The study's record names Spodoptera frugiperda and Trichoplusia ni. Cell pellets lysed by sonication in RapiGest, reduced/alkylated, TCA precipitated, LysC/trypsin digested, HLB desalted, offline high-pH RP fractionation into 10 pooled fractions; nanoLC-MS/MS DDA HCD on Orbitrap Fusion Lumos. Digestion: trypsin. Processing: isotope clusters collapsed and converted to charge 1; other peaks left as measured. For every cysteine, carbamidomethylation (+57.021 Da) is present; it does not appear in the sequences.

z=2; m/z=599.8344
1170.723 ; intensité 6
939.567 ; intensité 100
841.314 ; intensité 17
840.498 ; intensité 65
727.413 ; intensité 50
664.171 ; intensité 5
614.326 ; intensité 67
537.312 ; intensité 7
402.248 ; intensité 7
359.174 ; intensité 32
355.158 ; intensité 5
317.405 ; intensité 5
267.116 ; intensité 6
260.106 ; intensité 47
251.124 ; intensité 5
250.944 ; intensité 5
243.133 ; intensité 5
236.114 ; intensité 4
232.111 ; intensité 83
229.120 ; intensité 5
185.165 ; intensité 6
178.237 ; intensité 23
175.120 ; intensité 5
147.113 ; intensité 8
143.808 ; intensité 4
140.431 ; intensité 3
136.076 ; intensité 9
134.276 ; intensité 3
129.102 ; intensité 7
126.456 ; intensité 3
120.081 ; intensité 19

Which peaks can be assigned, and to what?
y1+ 175.120
y3+ 402.248
y5+ 614.326
y6+ 727.413
y7+ 840.498
y8+ 939.567
b2+ 260.106
b3+ 359.174
a2+ 232.111

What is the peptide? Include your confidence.
* CVVLLPDNIR, 99%

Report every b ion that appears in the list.
b2 and b3.

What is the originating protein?
Cystathionine beta-synthase (LOC118275758, A0A9R0DQP8, Spodoptera frugiperda), residues 841 to 850; it is shared, with other genes numbering 1.

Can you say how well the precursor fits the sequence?
Computed m/z 599.8343, giving +0.2 ppm error.